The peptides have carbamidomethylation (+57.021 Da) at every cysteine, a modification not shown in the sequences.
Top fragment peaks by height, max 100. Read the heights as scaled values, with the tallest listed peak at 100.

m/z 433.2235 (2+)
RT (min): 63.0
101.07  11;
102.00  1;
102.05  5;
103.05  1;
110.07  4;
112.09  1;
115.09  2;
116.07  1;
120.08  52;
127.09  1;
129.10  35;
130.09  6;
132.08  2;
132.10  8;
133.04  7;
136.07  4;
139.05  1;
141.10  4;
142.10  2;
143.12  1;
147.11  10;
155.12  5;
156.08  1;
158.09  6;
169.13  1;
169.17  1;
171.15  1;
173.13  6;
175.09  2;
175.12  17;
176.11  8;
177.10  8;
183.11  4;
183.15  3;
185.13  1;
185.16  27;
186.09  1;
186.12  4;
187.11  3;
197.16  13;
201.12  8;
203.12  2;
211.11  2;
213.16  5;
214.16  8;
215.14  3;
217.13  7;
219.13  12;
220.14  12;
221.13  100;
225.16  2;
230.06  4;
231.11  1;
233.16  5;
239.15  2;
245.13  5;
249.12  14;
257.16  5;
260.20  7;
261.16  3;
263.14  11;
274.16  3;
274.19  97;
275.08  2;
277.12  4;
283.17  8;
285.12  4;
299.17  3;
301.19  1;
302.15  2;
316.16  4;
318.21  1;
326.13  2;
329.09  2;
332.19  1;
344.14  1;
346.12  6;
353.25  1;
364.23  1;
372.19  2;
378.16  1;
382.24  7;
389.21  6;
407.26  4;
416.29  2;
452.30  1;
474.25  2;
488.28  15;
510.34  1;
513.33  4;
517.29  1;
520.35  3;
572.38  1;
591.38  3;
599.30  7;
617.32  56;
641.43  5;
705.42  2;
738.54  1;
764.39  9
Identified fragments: 175.12 -> y1 +R; 274.19 -> y2 +V; 389.21 -> y3 +D; 488.28 -> y4 +V; 617.32 -> y5 +E; 764.39 -> y6 +F; 249.12 -> b2 +TF; 378.16 -> b3 +E; 257.16 -> y2-NH3; 372.19 -> y3-NH3; 231.11 -> b2-H2O; 221.13 -> a2; 277.12 -> internal FE; 326.13 -> internal EVD-H2O; 344.14 -> internal EVD; 102.05 -> immonium E; 112.09 -> immonium R-NH3; 120.08 -> immonium F
Best hit: TFEVDVR (99%)
Modifications: none; Monoisotopic mass: 864.4341 Da; Precursor mass error: -1.9 ppm; Matched intensity: 51%; Bonds covered: 6 of 6; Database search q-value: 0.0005

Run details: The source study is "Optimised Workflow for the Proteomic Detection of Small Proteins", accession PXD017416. The sample material stems from Bacillus subtilis subsp. subtilis str. 168. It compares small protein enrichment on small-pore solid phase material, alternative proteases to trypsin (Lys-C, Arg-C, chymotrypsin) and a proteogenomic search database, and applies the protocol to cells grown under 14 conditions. Conditions of this sample: strain: 168 trp+; material: cells (intracellular proteins); extract: Lys-C digest; method: Q Exactive, HCD. The digestion used trypsin. Fragmentation mode: HCD.